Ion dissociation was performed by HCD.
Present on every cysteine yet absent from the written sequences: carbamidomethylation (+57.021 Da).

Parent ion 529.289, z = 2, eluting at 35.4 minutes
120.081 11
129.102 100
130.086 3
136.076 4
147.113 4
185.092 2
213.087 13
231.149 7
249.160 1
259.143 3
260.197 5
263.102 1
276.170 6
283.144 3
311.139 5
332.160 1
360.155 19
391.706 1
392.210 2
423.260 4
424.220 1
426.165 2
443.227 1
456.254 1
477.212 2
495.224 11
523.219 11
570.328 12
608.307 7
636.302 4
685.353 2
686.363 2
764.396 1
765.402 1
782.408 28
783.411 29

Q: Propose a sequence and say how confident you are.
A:
  FKPDFYLK | 99%

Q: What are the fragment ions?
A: 120.081 imm F, 129.102 y1-H2O, 130.086 y1-NH3, 136.076 imm Y, 147.113 y1, 259.143 b2-NH3, 260.197 y2, 276.170 b2, 360.155 int PDF, 391.706 y6^2, 423.260 y3, 424.220 int FYL, 426.165 int DFY, 523.219 int PDFY, 570.328 y4, 636.302 int PDFYL, 685.353 y5, 764.396 y6-H2O, 782.408 y6, 783.411 y6 isotope